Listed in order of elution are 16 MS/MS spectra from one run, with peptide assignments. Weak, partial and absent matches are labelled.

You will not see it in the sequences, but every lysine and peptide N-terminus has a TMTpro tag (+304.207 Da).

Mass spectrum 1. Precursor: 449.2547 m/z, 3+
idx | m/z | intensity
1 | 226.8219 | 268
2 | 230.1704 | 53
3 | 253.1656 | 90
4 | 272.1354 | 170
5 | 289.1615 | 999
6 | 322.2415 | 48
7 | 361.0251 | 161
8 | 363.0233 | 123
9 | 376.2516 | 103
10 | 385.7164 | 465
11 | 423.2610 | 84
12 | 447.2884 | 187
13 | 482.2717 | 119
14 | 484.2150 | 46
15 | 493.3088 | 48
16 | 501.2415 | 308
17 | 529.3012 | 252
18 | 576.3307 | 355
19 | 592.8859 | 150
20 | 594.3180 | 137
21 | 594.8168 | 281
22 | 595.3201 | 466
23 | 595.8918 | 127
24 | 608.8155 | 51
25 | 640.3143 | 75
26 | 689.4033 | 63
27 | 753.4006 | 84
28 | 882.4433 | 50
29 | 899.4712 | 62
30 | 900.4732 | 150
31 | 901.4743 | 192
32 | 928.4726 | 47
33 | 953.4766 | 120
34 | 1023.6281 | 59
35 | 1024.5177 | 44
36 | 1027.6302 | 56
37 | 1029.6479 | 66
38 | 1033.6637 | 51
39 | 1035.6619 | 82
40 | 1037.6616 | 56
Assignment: AAEIRPDNR, high
Mass error: -0.9 ppm; Precursor neutral mass: 1344.742 Da; Residues the ladder does not order: I4-R5, P6-D7, N8-R9
Fragment matches: 289.1615 (y2), 501.2415 (y4), 385.7164 (y6^2+), 899.4712 (y7), 376.2516 (b1), 447.2884 (b2), 576.3307 (b3), 423.2610 (b5^2+), 529.3012 (b7^2+), 272.1354 (y2-17), 484.2150 (y4-17), 640.3143 (y5-17), 753.4006 (y6-17), 882.4433 (y7-17), 953.4766 (y8-17), 482.2717 (int IRPD)

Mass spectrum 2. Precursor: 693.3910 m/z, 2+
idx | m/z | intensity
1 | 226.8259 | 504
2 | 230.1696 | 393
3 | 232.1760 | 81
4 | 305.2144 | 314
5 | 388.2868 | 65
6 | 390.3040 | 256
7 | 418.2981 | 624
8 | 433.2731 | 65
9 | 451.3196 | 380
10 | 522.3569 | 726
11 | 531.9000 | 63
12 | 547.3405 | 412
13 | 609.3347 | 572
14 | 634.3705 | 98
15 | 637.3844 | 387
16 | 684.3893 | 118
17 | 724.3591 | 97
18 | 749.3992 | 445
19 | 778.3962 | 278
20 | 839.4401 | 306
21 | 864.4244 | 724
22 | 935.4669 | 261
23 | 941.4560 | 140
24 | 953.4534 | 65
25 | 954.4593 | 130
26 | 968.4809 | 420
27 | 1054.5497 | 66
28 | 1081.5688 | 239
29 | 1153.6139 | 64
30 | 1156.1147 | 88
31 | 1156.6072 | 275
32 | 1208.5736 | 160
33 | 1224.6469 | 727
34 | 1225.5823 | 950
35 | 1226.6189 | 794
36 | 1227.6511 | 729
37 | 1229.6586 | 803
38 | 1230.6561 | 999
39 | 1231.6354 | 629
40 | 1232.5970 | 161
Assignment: IESDDAK, high
Mass error: -1.5 ppm; Precursor neutral mass: 1384.767 Da; Residues the ladder does not order: none
Fragment matches: 451.3196 (y1), 522.3569 (y2), 637.3844 (y3), 839.4401 (y5), 968.4809 (y6), 418.2981 (b1), 547.3405 (b2), 634.3705 (b3), 749.3992 (b4), 864.4244 (b5), 935.4669 (b6), 390.3040 (a1), 684.3893 (precursor-18^2+), 305.2144 (cleaved tag)

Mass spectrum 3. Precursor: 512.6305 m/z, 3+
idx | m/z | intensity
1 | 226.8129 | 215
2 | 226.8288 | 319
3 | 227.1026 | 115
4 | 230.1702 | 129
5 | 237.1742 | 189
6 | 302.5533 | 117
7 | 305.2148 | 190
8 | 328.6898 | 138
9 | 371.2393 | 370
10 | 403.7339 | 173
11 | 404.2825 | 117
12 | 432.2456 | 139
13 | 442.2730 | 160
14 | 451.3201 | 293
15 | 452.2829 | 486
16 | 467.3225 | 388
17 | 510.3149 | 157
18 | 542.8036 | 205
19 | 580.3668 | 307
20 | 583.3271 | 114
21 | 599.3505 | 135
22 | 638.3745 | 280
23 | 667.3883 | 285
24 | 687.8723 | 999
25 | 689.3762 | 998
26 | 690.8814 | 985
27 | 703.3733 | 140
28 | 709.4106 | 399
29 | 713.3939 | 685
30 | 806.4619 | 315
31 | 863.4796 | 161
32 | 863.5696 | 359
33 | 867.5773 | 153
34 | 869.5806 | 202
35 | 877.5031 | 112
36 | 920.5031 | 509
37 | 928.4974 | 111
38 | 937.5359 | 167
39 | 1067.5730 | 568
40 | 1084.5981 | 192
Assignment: FFGGPAQRPVR, fairly high
Mass error: +0.2 ppm; Precursor neutral mass: 1534.870 Da; Residues the ladder does not order: P5-R8, P9-R11
Fragment matches: 371.2393 (y3), 937.5359 (y9), 1084.5981 (y10), 542.8036 (y10^2+), 452.2829 (b1), 599.3505 (b2), 713.3939 (b4), 583.3271 (b8^2+), 510.3149 (y4-17), 709.4106 (y6-17), 806.4619 (y7-17), 403.7339 (y7-17^2+), 432.2456 (y8-17^2+), 920.5031 (y9-17), 1067.5730 (y10-17), 863.4796 (b6-18), 305.2148 (cleaved tag)

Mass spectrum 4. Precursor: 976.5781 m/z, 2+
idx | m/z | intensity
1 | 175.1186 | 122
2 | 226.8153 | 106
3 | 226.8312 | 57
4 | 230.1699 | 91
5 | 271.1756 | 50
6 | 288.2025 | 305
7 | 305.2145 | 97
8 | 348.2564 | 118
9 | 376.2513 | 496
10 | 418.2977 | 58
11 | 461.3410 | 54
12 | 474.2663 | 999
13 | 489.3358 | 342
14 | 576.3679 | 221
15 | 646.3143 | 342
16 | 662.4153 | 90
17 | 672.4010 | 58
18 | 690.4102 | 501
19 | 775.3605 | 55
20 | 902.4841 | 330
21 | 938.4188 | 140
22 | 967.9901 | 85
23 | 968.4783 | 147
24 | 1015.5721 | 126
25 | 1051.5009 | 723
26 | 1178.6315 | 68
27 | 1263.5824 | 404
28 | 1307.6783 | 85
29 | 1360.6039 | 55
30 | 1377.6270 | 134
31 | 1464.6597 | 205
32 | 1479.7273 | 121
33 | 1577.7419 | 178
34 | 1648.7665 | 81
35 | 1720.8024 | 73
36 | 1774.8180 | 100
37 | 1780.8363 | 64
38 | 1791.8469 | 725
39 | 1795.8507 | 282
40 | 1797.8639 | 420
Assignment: LSNALVAAQQSNK, low; else ASLRNYAELRSVLR, very low
The fragments do not clearly separate these candidates.
Precursor neutral mass: 1951.142 Da
Fragment matches (best match): 418.2977 (b1), 690.4102 (b4), 672.4010 (b4-18), 662.4153 (a4), 305.2145 (cleaved tag)
Likely interfering peptide: ALSNPDLYEGDGELR [z=2] - 175.1186 (y1), 288.2025 (y2), 474.2663 (y4), 489.3358 (b2), 576.3679 (b3), 646.3143 (y6), 775.3605 (y7), 902.4841 (b6), 938.4188 (y8), 1015.5721 (b7), 1051.5009 (y9), 1178.6315 (b8), 1263.5824 (y11), 1307.6783 (b9), 1377.6270 (y12), 1464.6597 (y13), 1479.7273 (b11), 1577.7419 (y14)

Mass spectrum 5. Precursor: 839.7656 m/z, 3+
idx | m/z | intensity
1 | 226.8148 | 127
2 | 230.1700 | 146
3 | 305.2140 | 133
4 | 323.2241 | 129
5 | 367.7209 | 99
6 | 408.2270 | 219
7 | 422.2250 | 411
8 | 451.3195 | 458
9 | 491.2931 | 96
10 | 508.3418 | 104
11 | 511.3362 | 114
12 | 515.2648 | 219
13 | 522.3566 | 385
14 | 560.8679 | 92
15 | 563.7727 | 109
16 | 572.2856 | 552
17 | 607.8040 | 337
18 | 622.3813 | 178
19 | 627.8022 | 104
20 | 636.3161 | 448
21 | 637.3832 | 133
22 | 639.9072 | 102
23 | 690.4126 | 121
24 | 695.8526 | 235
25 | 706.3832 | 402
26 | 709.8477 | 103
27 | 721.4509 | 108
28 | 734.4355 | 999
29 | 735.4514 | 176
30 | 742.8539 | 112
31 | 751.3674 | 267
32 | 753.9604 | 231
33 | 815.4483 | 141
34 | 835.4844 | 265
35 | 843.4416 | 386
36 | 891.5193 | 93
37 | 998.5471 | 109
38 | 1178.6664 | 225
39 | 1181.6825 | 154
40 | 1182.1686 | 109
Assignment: WTNHWNAGFTYTPDAK, high
Mass error: +0.6 ppm; Precursor neutral mass: 2516.275 Da; Residues the ladder does not order: T2-N3
Fragment matches: 451.3195 (y1), 522.3566 (y2), 637.3832 (y3), 734.4355 (y4), 367.7209 (y4^2+), 835.4844 (y5), 998.5471 (y6), 491.2931 (b1), 706.3832 (b3), 843.4416 (b4), 422.2250 (b4^2+), 515.2648 (b5^2+), 572.2856 (b6^2+), 607.8040 (b7^2+), 636.3161 (b8^2+), 709.8477 (b9^2+), 563.7727 (b6-17^2+), 627.8022 (b8-17^2+), 751.3674 (b10-18^2+), 815.4483 (a4), 305.2140 (cleaved tag)

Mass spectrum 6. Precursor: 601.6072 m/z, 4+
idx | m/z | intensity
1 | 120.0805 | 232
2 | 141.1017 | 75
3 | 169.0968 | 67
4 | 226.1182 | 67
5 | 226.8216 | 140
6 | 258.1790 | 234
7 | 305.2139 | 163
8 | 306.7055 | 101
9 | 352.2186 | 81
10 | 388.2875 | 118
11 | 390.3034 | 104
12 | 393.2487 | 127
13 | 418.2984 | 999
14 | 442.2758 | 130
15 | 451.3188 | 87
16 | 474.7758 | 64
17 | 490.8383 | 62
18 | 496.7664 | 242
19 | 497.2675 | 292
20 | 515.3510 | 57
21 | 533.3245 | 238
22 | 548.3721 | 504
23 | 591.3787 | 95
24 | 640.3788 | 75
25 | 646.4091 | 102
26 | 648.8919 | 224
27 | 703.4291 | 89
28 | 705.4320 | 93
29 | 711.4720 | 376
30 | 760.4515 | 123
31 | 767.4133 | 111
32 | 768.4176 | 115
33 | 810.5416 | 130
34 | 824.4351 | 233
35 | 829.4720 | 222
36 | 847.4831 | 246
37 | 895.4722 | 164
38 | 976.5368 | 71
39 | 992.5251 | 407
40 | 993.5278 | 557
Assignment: IDLGGSFIDNSKPK, high
Mass error: +0.2 ppm; Precursor neutral mass: 2402.400 Da; Residues the ladder does not order: N10-S11
Fragment matches: 451.3188 (y1), 548.3721 (y2), 490.8383 (y3^2+), 591.3787 (y5^2+), 648.8919 (y6^2+), 705.4320 (y7^2+), 418.2984 (b1), 533.3245 (b2), 646.4091 (b3), 703.4291 (b4), 760.4515 (b5), 847.4831 (b6), 640.3788 (y6-17^2+), 829.4720 (b6-18), 976.5368 (b7-18), 390.3034 (a1), 120.0805 (Imm-F), 305.2139 (cleaved tag)
Likely interfering peptide: LPPVVPAGPNNPLGR [z=3] - 442.2758 (y4), 515.3510 (b2), 711.4720 (b4), 767.4133 (y7), 810.5416 (b5), 824.4351 (y8), 895.4722 (y9), 992.5251 (y10)

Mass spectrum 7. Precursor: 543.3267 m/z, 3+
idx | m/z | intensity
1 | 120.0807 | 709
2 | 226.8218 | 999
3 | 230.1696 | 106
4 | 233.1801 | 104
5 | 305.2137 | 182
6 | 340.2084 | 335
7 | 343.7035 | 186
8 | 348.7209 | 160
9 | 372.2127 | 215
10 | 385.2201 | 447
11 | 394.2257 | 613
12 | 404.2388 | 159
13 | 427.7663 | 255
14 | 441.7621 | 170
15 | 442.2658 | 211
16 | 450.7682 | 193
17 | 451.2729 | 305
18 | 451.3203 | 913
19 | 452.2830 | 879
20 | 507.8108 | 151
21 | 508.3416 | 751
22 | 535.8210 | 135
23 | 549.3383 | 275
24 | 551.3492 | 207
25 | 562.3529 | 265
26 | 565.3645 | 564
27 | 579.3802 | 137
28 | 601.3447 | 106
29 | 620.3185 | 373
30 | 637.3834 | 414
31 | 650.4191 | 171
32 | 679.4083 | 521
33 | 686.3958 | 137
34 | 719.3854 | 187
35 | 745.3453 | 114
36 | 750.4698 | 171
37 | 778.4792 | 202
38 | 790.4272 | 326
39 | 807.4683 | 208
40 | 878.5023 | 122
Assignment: FLNQALEGK, high
Mass error: -0.5 ppm; Precursor neutral mass: 1626.958 Da; Residues the ladder does not order: none
Fragment matches: 451.3203 (y1), 508.3416 (y2), 637.3834 (y3), 750.4698 (y4), 452.2830 (b1), 565.3645 (b2), 679.4083 (b3), 807.4683 (b4), 878.5023 (b5), 120.0807 (Imm-F), 305.2137 (cleaved tag)

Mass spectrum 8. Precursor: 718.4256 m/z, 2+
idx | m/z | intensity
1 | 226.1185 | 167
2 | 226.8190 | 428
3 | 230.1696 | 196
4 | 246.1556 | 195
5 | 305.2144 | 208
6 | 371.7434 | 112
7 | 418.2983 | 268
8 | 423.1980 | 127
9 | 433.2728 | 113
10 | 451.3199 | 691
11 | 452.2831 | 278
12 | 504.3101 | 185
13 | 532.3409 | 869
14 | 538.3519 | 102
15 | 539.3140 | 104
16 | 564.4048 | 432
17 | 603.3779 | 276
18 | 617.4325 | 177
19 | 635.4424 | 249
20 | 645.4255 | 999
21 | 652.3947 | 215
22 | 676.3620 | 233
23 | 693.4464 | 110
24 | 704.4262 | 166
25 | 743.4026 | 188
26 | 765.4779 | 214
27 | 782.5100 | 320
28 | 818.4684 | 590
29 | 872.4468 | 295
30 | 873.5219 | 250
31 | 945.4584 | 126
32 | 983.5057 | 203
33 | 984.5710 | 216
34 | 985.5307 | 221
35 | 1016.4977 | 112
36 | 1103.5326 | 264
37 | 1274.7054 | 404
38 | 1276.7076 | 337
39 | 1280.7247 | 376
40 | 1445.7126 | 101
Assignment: FSGFELK, high
Mass error: -0.1 ppm; Precursor neutral mass: 1434.837 Da; Residues the ladder does not order: G3-F4
Fragment matches: 451.3199 (y1), 564.4048 (y2), 693.4464 (y3), 984.5710 (y6), 452.2831 (b1), 539.3140 (b2), 743.4026 (b4), 872.4468 (b5), 985.5307 (b6), 305.2144 (cleaved tag)

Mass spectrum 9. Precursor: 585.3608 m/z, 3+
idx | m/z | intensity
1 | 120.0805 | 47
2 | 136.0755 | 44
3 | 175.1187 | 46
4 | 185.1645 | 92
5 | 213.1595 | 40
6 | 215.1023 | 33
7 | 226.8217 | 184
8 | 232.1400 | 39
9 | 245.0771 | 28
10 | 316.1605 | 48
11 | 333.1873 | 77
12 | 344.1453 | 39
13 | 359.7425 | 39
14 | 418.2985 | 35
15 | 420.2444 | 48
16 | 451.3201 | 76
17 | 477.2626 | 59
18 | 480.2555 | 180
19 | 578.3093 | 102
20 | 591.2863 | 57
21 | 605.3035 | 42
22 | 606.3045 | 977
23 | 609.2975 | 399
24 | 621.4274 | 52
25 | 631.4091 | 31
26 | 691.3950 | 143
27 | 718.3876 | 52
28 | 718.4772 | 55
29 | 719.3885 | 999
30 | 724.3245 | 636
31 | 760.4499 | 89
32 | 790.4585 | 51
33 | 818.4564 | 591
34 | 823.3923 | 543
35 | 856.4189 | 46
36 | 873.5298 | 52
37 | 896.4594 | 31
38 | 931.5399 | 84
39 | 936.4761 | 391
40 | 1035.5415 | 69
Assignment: LNVELYPGLK, fairly high
Mass error: -1.7 ppm; Precursor neutral mass: 1753.061 Da; Residues the ladder does not order: N2-V3, G8-L9
Fragment matches: 451.3201 (y1), 621.4274 (y3), 718.4772 (y4), 359.7425 (y4^2+), 418.2985 (b1), 631.4091 (b3), 760.4499 (b4), 873.5298 (b5), 136.0755 (Imm-Y)
Likely interfering peptide: DGEIVIVDEFTGR [z=3] - 175.1187 (y1), 232.1400 (y2), 333.1873 (y3), 477.2626 (b2), 480.2555 (y4), 606.3045 (b3), 609.2975 (y5), 719.3885 (b4), 724.3245 (y6), 818.4564 (b5), 823.3923 (y7), 931.5399 (b6), 936.4761 (y8), 1035.5415 (y9)

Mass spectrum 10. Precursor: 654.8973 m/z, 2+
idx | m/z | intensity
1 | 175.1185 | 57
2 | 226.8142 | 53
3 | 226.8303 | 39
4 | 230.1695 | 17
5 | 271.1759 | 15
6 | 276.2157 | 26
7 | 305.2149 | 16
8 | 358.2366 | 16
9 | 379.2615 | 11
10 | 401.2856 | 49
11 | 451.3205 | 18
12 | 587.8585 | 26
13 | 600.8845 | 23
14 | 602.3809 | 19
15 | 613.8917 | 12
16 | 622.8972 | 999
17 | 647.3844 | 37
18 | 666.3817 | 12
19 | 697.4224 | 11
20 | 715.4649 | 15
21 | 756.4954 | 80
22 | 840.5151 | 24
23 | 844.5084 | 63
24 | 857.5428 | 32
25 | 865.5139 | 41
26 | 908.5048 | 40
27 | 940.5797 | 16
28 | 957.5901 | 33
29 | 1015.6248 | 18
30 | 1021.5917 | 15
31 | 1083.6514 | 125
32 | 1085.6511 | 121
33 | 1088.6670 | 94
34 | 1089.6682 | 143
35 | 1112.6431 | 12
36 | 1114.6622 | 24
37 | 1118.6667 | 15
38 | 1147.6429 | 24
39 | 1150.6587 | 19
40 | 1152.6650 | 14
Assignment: M(ox)TLLELIR, fairly high
Mass error: -0.5 ppm; Precursor neutral mass: 1307.780 Da; Residues the ladder does not order: L4-E5
Fragment matches: 175.1185 (y1), 401.2856 (y3), 756.4954 (y6), 857.5428 (y7), 666.3817 (b3), 908.5048 (b5), 1021.5917 (b6), 271.1759 (y2-17), 840.5151 (y7-17), 602.3809 (b3-64), 715.4649 (b4-64), 844.5084 (b5-64), 957.5901 (b6-64), 622.8972 (precursor-64^2+), 305.2149 (cleaved tag)

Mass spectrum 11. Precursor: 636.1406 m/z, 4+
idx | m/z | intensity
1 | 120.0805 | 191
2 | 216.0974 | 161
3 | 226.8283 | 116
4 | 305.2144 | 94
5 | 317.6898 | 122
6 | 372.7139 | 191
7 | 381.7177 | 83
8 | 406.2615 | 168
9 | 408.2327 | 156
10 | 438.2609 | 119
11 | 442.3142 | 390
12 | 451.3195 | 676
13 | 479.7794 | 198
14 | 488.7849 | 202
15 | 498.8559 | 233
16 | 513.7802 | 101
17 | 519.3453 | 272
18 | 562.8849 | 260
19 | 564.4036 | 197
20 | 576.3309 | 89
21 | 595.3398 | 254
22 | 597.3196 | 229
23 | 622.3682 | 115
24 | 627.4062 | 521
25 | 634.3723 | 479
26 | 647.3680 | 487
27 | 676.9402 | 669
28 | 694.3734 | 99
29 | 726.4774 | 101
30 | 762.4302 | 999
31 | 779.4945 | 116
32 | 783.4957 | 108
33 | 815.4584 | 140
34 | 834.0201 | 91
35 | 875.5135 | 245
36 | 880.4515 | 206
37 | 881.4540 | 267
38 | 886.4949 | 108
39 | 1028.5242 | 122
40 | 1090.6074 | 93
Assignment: TIDQITNVVEQIKK, high
Mass error: -1.0 ppm; Precursor neutral mass: 2540.533 Da; Residues the ladder does not order: none
Fragment matches: 451.3195 (y1), 442.3142 (y2^2+), 498.8559 (y3^2+), 562.8849 (y4^2+), 627.4062 (y5^2+), 676.9402 (y6^2+), 726.4774 (y7^2+), 783.4957 (y8^2+), 834.0201 (y9^2+), 406.2615 (b1), 519.3453 (b2), 634.3723 (b3), 762.4302 (b4), 875.5135 (b5), 1090.6074 (b7), 216.0974 (int TN), 305.2144 (cleaved tag)

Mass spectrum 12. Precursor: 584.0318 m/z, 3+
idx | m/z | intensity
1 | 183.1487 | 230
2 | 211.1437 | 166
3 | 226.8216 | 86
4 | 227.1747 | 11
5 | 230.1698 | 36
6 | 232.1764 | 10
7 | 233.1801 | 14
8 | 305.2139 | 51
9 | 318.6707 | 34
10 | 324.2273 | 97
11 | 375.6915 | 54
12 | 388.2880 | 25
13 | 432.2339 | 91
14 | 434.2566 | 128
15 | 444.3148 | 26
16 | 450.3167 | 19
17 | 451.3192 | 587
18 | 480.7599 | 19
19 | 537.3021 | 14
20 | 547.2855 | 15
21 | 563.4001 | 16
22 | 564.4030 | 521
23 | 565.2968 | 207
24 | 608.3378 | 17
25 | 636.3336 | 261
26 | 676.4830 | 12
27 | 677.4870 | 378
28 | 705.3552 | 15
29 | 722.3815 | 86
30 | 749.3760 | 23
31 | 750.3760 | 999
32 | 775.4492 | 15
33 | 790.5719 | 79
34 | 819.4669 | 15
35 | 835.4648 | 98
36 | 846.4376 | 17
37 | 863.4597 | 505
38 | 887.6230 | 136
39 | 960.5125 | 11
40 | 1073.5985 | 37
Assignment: EMANLPILLK, high
Mass error: +0.9 ppm; Precursor neutral mass: 1749.074 Da; Residues the ladder does not order: none
Fragment matches: 451.3192 (y1), 564.4030 (y2), 677.4870 (y3), 790.5719 (y4), 887.6230 (y5), 444.3148 (y5^2+), 434.2566 (b1), 565.2968 (b2), 636.3336 (b3), 750.3760 (b4), 863.4597 (b5), 960.5125 (b6), 1073.5985 (b7), 547.2855 (b2-18), 846.4376 (b5-17), 537.3021 (a2), 608.3378 (a3), 722.3815 (a4), 835.4648 (a5), 183.1487 (int LP-28), 211.1437 (int LP), 227.1747 (int IL), 324.2273 (int LPI), 305.2139 (cleaved tag)

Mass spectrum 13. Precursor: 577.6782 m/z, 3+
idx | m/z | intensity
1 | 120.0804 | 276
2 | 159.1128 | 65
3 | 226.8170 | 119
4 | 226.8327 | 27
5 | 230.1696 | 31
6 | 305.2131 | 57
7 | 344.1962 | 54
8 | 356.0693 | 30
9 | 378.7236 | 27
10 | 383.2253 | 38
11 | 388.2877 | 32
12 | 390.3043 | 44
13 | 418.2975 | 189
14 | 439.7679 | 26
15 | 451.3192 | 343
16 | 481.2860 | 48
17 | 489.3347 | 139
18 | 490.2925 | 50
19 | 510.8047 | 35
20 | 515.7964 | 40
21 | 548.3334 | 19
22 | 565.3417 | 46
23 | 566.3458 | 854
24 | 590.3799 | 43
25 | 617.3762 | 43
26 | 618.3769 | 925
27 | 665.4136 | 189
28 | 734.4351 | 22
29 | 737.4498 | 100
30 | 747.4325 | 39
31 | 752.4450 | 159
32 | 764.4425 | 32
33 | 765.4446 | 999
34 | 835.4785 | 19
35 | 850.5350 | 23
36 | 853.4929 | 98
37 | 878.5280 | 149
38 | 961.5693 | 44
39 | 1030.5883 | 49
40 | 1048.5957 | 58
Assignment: IAEFLTSVDK, high
Mass error: +0.9 ppm; Precursor neutral mass: 1730.013 Da; Residues the ladder does not order: none
Fragment matches: 451.3192 (y1), 566.3458 (y2), 665.4136 (y3), 752.4450 (y4), 853.4929 (y5), 418.2975 (b1), 489.3347 (b2), 618.3769 (b3), 765.4446 (b4), 878.5280 (b5), 548.3334 (y2-18), 734.4351 (y4-18), 835.4785 (y5-18), 747.4325 (b4-18), 961.5693 (b6-18), 1048.5957 (b7-18), 390.3043 (a1), 590.3799 (a3), 737.4498 (a4), 850.5350 (a5), 120.0804 (Imm-F), 305.2131 (cleaved tag)

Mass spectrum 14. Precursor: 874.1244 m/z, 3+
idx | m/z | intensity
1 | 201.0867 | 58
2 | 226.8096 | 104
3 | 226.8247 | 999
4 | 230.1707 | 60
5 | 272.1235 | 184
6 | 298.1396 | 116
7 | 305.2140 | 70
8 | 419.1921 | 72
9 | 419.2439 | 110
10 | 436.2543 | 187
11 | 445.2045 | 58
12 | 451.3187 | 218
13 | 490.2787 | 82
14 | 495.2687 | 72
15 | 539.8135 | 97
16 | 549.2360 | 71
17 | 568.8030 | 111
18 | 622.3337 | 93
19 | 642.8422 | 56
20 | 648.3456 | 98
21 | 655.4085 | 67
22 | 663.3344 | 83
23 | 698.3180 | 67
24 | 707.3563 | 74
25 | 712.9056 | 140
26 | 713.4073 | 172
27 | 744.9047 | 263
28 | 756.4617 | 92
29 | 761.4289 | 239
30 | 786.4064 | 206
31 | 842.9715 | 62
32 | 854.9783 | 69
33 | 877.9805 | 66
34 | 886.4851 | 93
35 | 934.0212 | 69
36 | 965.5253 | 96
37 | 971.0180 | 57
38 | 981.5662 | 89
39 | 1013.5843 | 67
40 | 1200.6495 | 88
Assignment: MM(ox)DITSGKPVSWPAEFTV, medium; else M(ox)MDITSGKPVSWPAEFTV, very low
Same sequence; the site is what is uncertain.
Precursor neutral mass: 2619.351 Da
Fragment matches (best match): 663.3344 (y6), 854.9783 (y13^2+), 436.2543 (b1), 698.3180 (b3), 744.9047 (b8^2+), 842.9715 (b10^2+), 886.4851 (b11^2+), 877.9805 (b11-17^2+), 971.0180 (b12-17^2+), 305.2140 (cleaved tag)

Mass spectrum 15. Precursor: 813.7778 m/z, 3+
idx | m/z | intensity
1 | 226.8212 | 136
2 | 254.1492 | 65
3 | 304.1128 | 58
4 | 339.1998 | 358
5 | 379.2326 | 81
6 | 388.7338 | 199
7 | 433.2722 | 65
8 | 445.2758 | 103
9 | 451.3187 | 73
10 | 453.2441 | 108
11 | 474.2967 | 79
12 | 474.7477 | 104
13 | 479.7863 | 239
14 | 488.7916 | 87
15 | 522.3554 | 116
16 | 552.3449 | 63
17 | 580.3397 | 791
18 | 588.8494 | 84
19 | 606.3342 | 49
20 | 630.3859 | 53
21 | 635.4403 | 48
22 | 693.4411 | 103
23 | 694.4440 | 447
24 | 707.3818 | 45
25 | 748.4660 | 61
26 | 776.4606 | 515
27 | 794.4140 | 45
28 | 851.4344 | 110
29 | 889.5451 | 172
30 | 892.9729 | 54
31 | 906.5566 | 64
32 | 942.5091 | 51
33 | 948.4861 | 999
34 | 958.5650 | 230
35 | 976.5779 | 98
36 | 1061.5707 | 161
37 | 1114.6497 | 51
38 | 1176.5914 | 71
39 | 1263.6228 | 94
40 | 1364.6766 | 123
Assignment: AGFPVLSVTSDLPGSTGVAGFR, high
Mass error: -0.6 ppm; Precursor neutral mass: 2438.312 Da; Residues the ladder does not order: A1-G2, P4-V5, G17-R22
Fragment matches: 606.3342 (y6), 707.3818 (y7), 794.4140 (y8), 851.4344 (y9), 948.4861 (y10), 474.7477 (y10^2+), 1061.5707 (y11), 1176.5914 (y12), 1263.6228 (y13), 1364.6766 (y14), 433.2722 (b2), 580.3397 (b3), 776.4606 (b5), 889.5451 (b6), 976.5779 (b7), 958.5650 (b7-18), 552.3449 (a3), 748.4660 (a5), 304.1128 (int TSD)
Likely interfering peptide: YLIPVGAQLLVADQQEVHAGDVIAK [z=4] - 451.3187 (y1), 522.3554 (y2), 635.4403 (y3), 694.4440 (b3), 906.5566 (y6), 1114.6497 (y8)

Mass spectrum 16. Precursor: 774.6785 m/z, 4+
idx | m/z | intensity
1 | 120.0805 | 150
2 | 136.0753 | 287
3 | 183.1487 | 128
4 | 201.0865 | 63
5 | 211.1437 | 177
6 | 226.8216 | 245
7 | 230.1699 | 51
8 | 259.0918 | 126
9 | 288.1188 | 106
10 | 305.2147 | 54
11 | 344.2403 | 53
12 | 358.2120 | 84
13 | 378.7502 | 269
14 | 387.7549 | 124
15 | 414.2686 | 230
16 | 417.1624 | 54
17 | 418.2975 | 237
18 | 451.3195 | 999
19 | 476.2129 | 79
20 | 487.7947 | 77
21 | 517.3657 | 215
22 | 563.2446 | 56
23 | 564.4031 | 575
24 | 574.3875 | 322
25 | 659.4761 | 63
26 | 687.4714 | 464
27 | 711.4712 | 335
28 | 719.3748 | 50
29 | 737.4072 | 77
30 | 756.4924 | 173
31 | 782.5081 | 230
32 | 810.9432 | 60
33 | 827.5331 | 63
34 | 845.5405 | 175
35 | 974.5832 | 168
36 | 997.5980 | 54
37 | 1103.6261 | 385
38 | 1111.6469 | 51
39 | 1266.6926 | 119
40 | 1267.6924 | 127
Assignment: IVGISAEEYPIFPTYNSQAFIK, high
Mass error: -0.9 ppm; Precursor neutral mass: 3094.685 Da; Residues the ladder does not order: S5-A6, P10-Y15, S17-Q18
Fragment matches: 451.3195 (y1), 564.4031 (y2), 711.4712 (y3), 782.5081 (y4), 997.5980 (y6), 1111.6469 (y7), 418.2975 (b1), 517.3657 (b2), 574.3875 (b3), 687.4714 (b4), 845.5405 (b6), 974.5832 (b7), 1103.6261 (b8), 1266.6926 (b9), 756.4924 (b5-18), 827.5331 (b6-18), 659.4761 (a4), 183.1487 (int PI-28), 201.0865 (int AE), 211.1437 (int PI), 259.0918 (int EE), 288.1188 (int SAE), 358.2120 (int PIF), 417.1624 (int SAEE), 476.2129 (int PTYN), 563.2446 (int PTYNS), 719.3748 (int PIFPTY), 120.0805 (Imm-F), 136.0753 (Imm-Y), 305.2147 (cleaved tag), 1267.6924 (b9 13C)

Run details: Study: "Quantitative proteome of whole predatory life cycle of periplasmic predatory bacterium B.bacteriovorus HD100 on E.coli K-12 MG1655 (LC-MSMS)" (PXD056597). Origin (species): Bdellovibrio bacteriovorus HD100. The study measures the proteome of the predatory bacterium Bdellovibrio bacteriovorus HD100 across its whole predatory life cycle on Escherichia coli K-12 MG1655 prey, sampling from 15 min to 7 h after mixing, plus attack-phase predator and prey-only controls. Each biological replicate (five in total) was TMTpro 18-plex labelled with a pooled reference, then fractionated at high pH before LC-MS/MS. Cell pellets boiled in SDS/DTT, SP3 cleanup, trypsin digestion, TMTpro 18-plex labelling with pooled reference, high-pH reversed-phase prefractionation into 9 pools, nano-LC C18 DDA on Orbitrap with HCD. Protein cleavage by trypsin. MS instrument: Orbitrap Fusion Lumos.